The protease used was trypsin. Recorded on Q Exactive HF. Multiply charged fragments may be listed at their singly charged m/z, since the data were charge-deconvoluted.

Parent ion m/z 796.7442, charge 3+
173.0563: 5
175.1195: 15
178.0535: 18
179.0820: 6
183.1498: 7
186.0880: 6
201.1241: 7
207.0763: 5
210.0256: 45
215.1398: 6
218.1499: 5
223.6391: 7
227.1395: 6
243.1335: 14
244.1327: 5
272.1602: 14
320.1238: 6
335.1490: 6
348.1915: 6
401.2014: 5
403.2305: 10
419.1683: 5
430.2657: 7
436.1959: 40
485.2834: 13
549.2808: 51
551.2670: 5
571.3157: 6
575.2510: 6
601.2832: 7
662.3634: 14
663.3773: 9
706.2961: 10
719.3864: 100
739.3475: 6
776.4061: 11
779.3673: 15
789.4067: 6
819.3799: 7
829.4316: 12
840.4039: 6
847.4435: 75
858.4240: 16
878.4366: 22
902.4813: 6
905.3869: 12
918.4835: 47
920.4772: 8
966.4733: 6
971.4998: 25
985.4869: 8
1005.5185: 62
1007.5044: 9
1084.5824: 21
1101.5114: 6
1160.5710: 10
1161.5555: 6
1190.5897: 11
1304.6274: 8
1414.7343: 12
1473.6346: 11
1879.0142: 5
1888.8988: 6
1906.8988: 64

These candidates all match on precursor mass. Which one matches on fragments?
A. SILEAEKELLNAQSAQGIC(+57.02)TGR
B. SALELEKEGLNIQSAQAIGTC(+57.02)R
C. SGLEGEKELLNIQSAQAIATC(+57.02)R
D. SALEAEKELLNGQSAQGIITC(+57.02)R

D; SALEAEKELLNGQSAQGIITC(+57.02)R. How many b and y ions match? 2 for A, 5 for B, 3 for C and 18 for D.

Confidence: confident, 99%
Peak annotations:
- y_1+, 175.1195
- internal GQ, 186.0880
- internal IT, 215.1398
- internal LE, 243.1335
- b_3+, 272.1602
- y_2+, 335.1490
- b_4+, 401.2014
- y_3-NH3+, 419.1683
- y_3+, 436.1959
- y_4+, 549.2808
- b_6+, 601.2832
- y_5+, 662.3634
- y_6+, 719.3864
- y_7-H2O+, 829.4316
- b_8-H2O+, 840.4039
- y_7+, 847.4435
- b_8+, 858.4240
- y_8+, 918.4835
- b_18++, 920.4772
- b_9+, 971.4998
- y_9+, 1005.5185
- b_10+, 1084.5824
- y_11+, 1190.5897
- y_12+, 1304.6274